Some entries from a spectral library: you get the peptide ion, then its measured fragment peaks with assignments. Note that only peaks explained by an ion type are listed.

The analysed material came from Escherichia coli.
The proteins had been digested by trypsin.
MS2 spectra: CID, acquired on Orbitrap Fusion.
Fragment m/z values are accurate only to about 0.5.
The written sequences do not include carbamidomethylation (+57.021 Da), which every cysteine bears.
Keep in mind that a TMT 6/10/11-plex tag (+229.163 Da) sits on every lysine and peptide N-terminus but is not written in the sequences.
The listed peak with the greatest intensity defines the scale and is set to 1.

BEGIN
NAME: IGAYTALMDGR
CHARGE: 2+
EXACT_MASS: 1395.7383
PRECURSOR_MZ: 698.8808
Mass,Relative intensity,annotation
232.1,0.27,y2
315.2,0.04,a1
343.2,0.09,b1
400.3,0.04,b2
443.2,0.03,a3
471.3,0.07,b3
606.5,0.02,a4
634.3,0.07,b4
662.2,0.04,y6
689.8,0.16,p-H2O^2+
735.3,0.06,b5
763.3,0.08,y7
788.4,0.02,b6-H2O
806.4,0.15,b6
807.3,0.02,b6 iso1
919.5,0.22,b7
920.5,0.02,b7 iso1
926.4,0.08,y8
979.4,0.02,y9-H2O
980.5,0.04,y9-NH3
997.4,0.05,y9
1050.6,0.10,b8
1051.5,0.02,b8 iso1
1054.5,0.42,y10
1055.5,0.05,y10 iso1
1165.6,1.00,b9
1166.5,0.15,b9 iso1
1222.6,0.10,b10
END
How sure: very strong

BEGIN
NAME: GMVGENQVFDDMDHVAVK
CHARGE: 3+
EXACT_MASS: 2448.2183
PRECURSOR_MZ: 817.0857
Mass,Relative intensity,annotation
376.2,0.24,y1
475.3,0.14,y2
546.3,0.69,y3
626.1,0.15,y14^3+
645.3,0.29,y4
703.1,0.32,y10^2+ or b5
799.3,0.29,b6-H2O
880.5,0.18,y6-NH3
897.6,0.28,y6
903.2,1.00,b14^2+
945.5,0.26,b7
952.2,0.31,b15^2+
987.9,0.14,b16^2+
1038.0,0.24,b17^2+
1044.5,0.15,b8
1191.5,0.15,b9
1306.6,0.13,b10
1667.8,0.26,b13
END
How sure: very strong